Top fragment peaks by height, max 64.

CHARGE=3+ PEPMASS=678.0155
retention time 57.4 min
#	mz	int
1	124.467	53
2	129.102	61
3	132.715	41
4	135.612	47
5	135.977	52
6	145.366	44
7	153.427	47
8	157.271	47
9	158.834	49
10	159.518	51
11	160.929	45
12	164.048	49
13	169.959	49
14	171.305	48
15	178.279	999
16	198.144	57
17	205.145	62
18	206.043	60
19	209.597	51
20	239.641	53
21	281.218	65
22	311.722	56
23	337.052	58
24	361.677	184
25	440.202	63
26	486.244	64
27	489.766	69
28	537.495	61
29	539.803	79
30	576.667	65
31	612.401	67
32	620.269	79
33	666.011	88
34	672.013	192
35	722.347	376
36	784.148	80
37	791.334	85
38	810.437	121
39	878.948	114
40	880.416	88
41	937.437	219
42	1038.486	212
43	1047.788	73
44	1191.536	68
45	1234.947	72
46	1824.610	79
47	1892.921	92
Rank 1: EKPDAVLGLATGGTPEGTYR (confidence 90%)
Mods: none; Calculated monoisotopic mass: 2031.0273 Da; Bonds covered: 5 of 19; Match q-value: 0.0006; Protein's organism: Bacillus subtilis
Fragment assignments: 722.347 (y6), 937.437 (y9), 1038.486 (y10), 672.013 (parent-H2O³⁺), 361.677 (y6²⁺), 810.437 (b8), 878.948 (y18-H2O²⁺), 880.416 (y8)

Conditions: Source species: Bacillus subtilis subsp. subtilis str. 168. Conditions of this sample: strain: 168; material: cells, soluble proteome; treatment: in-cell crosslinking with DSSO; extract: crosslinked peptides enriched by cation exchange and size exclusion chromatography. The proteins were cleaved with trypsin. Data acquired on Orbitrap Fusion Lumos.